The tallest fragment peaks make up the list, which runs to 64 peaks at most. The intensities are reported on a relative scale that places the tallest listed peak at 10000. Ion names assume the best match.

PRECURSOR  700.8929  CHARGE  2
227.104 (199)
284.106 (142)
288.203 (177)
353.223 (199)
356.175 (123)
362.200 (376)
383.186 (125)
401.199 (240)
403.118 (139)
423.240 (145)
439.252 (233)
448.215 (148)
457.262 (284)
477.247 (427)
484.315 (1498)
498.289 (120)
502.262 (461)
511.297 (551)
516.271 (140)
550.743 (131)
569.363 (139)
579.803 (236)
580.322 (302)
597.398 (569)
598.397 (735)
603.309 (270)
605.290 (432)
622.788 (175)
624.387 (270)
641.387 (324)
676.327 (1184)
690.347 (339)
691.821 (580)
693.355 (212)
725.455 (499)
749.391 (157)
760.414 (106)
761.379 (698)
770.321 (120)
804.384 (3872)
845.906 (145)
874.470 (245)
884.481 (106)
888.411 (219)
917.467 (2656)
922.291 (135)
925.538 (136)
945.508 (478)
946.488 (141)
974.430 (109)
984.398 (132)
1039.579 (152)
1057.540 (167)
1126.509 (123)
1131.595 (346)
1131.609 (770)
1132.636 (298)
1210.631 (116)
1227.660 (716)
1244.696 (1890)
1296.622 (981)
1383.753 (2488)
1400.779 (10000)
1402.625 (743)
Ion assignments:
362.200 y3 +TNK
605.290 y5 +EN
676.327 y6 +A
804.384 y7 +Q
917.467 y8 +I
1131.595 y9 +K[hydroxyisobutyryl]
1244.696 y10 +L
484.315 b4
597.398 b5 +I
725.455 b6 +Q
925.538 b8 +AE
1039.579 b9 +N
1227.660 y10-NH3
1400.779 parent
569.363 int. LK[hydroxyisobutyryl]IQ
Best match: GVLK[hydroxyisobutyryl]IQAENTNK
Confidence: fairly confident
Other contenders: nothing close
Calculated mass: 1399.7671 Da
Error: +3.0 ppm
Explained intensity: 61%
Cleavages seen: 8 of 11
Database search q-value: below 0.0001
From protein: B-cell receptor-associated protein 29 (Bcap29, Q61334)
Position in protein: 135-146
Protein's organism: Mus musculus
Neutral mass: 1399.771 Da
Stretches of unproven order: G1-V2, T10-K12

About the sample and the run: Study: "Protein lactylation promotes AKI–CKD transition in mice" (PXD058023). The biological source of the sample is Mus musculus. The sample: material: kidney. The proteins were cleaved with trypsin. Spectra from timsTOF Pro. Processing: isotope clusters collapsed and converted to charge 1; other peaks left as measured.